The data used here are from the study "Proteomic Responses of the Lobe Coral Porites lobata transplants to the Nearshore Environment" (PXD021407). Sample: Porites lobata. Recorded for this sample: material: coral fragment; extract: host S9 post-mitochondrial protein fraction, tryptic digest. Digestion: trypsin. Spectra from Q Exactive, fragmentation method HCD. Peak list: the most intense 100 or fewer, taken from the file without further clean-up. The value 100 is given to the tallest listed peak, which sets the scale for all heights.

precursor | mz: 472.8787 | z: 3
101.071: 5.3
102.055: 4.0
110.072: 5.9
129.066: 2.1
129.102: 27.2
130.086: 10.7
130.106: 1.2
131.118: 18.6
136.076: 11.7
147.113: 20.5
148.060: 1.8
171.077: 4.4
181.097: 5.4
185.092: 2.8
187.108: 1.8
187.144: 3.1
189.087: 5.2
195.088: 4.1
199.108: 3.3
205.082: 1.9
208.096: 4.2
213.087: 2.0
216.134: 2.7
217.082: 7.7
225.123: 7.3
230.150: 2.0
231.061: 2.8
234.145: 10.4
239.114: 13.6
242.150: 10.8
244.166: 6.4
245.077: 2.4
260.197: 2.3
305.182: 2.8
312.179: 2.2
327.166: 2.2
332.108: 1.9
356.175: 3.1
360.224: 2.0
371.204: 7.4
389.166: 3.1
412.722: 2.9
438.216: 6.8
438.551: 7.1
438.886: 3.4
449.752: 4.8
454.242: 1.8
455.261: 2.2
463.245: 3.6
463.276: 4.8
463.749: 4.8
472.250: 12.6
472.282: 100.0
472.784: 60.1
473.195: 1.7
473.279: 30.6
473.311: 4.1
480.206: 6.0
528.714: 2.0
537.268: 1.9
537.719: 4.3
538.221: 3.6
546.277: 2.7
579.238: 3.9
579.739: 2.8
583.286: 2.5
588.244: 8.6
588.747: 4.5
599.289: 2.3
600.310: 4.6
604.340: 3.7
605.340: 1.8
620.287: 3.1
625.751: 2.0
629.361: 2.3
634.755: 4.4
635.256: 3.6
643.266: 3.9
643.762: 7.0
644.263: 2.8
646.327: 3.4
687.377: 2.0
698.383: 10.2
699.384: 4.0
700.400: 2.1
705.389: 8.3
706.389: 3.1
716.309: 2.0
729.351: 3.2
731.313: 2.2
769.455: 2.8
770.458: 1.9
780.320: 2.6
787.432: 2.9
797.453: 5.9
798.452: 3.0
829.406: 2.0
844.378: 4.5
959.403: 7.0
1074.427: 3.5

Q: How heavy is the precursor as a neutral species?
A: With 1.00728 as the proton mass, (m/z − 1.00728) × 3 = 1415.614 Da.

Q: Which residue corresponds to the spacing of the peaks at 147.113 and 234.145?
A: That is a gap of 87.032, so it matches serine (S) (residue mass 87.032).

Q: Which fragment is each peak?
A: y1 +K = 147.113, y2 +S = 234.145, y3 +H = 371.204, y5 +QT = 600.310, y6 +E = 729.351, y7 +D = 844.378, y8 +D = 959.403, y8^2 = 480.206, y9 +D = 1074.427, y9^2 = 537.719, y10^2 +T = 588.244, b2 +LQ = 242.150, y1-18 = 129.102, y1-17 = 130.086, y2-18 = 216.134, y4-18 = 454.242, y5-17 = 583.286, y6-18^2 = 356.175, y9-18^2 = 528.714, y10-18^2 = 579.238, y11-18^2 = 643.266, y11-17^2 = 643.762, b2-17 = 225.123, TDD internal = 332.108, Imm-Q = 101.071, Imm-E = 102.055, Imm-H = 110.072, y1-18 M+1 = 130.106, y9^2 M+1 = 538.221, y10-18^2 M+1 = 579.739, y10^2 M+1 = 588.747, y11-17^2 M+1 = 644.263

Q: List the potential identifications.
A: {"LQTDDDEQTHSK": "99%"}

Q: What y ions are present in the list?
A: y1, y2, y3, y5, y6, y7, y8, y9 and y10.

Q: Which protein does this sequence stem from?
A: PDZ domain-containing protein (PLOB_00004219, A0ABN8QE45), residues 420 to 431.

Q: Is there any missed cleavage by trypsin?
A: The peptide contains none.

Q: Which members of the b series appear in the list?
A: b2.